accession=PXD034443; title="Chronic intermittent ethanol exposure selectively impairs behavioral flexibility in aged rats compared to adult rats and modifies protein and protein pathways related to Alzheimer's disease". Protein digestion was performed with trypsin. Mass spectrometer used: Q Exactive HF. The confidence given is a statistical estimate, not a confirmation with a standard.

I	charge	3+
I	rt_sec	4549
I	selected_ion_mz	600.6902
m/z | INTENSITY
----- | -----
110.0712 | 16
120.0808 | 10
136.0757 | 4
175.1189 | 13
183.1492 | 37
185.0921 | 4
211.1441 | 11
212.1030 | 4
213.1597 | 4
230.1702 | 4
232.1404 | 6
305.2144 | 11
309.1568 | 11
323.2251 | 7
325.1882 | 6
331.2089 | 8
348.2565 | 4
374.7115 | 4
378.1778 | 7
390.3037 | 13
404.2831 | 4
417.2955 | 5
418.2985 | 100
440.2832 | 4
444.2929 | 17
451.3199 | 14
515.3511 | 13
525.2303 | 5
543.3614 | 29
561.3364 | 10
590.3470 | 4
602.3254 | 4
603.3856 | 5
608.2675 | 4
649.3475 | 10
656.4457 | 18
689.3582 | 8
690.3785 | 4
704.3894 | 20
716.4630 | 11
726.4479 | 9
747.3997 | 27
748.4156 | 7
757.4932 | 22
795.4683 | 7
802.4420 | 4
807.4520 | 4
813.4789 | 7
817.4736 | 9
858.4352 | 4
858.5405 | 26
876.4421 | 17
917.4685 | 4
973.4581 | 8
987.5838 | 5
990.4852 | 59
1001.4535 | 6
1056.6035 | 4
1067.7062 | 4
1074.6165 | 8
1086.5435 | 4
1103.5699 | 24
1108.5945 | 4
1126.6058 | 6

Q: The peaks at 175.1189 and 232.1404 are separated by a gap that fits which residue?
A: The gap equals 57.0215 and corresponds to glycine (G), which has a residue mass of 57.0215.

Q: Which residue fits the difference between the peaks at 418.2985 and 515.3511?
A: Peak-to-peak difference 97.0526; matches proline (P), residue mass 97.0528.

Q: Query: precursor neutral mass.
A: Neutral mass = 3 × (m/z − 1.00728) = 1799.049 Da.

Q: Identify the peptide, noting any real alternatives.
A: (+304.21)-IPPNSETTLVLVGR
Confidence: very high, 99%
Runners-up: nothing close

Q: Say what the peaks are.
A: 175.1189 y1 | 232.1404 y2 | 331.2089 y3 | 444.2929 y4 | 543.3614 y5 | 656.4457 y6 | 757.4932 y7 | 858.5405 y8 | 987.5838 y9 | 1074.6165 y10 | 418.2985 b1 | 515.3511 b2 | 726.4479 b4 | 813.4789 b5 | 1056.6035 y10-H2O | 795.4683 b5-H2O | 1126.6058 b8-H2O | 390.3037 a1 | 212.1030 internal-PN | 213.1597 internal-LV | 309.1568 internal-PPN | 525.2303 internal-PPNSE | 305.2144 whole tag

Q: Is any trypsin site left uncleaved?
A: Count: 0.